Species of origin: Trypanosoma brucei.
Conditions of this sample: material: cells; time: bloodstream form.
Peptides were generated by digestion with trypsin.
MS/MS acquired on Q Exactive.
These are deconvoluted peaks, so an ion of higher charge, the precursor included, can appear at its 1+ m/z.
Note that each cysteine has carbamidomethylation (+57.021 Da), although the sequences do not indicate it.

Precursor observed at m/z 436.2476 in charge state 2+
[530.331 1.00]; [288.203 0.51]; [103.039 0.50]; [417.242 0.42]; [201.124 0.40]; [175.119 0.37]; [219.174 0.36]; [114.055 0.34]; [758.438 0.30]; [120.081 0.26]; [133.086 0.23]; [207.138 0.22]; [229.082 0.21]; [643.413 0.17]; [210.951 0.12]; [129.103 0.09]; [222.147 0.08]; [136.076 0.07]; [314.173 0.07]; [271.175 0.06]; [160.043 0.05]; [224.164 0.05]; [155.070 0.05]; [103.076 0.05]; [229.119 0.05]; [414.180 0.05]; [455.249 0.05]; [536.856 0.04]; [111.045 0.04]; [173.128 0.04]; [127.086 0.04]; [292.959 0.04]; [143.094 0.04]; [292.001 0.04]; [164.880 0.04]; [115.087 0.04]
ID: [Acetyl]-ADLLELR
Estimated probability: 0.99
Molecular formula: C38H66N10O13
Error: -0.5 ppm
Share of listed intensity explained: 61%
Backbone bonds with an ion: 6 of 6
Protein: non-specific serine/threonine protein kinase (25N14.205, Q586J4)
Location: 2-8
Protein's organism: Trypanosoma brucei
Neutral mass: 870.481 Da
Interpreted peaks: b1 114.06; y1 175.12; DL-28 internal 201.12; b2 229.08; DL internal 229.12; y2-17 271.18; y2 288.20; a3 314.17; y3 417.24; b4 455.25; y4 530.33; y5 643.41; y6 758.44